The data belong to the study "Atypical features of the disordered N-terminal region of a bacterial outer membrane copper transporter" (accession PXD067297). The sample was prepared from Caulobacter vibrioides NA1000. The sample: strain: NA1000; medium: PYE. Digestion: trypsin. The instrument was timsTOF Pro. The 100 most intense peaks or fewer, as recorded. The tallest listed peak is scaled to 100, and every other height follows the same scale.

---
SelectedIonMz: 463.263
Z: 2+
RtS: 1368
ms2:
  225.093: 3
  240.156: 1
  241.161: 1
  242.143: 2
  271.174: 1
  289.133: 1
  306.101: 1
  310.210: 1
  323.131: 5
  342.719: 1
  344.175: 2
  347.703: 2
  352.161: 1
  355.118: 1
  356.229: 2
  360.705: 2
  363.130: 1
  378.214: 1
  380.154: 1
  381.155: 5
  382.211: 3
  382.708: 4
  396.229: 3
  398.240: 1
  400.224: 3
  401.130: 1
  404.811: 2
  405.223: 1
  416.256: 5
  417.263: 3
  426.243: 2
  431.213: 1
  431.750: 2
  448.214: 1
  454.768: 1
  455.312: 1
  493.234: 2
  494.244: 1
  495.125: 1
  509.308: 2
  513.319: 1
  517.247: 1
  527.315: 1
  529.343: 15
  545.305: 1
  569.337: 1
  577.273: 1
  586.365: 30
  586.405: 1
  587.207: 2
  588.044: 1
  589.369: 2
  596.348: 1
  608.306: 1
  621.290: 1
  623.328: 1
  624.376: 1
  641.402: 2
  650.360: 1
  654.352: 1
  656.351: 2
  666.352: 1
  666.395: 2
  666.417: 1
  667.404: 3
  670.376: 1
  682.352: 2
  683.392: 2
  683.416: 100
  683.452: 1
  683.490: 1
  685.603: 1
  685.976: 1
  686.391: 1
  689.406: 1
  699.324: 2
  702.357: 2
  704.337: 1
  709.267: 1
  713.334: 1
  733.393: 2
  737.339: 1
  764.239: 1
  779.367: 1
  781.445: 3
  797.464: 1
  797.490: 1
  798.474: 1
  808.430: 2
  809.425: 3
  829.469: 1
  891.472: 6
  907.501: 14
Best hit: QNPGLQIR (prob. 0.99)
Chemical formula: C39H68N14O12; Monoisotopic mass: 924.5141 Da; Explained intensity: 57%; Backbone bonds with an ion: 5 of 7; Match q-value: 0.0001; Source protein: Inositol ABC transporter, periplasmic inositol-binding protein IbpA (ibpA, A0A0H3C834); Cleavage: one end was not made by the enzyme
Ion assignments:
* 683.42 = y6
* 586.37 = y5
* 529.34 = y4
* 416.26 = y3
* 323.13 = b3-NH3
* 225.09 = b2-H2O
* 509.31 = int(PGLQI)
* 666.40 = y6-NH3
* 493.23 = b5-NH3
* 733.39 = b7-H2O
* 271.17 = y2-NH3
* 797.46 = y7
* 569.34 = y5-NH3
* 621.29 = b6-NH3
* 380.15 = b4-NH3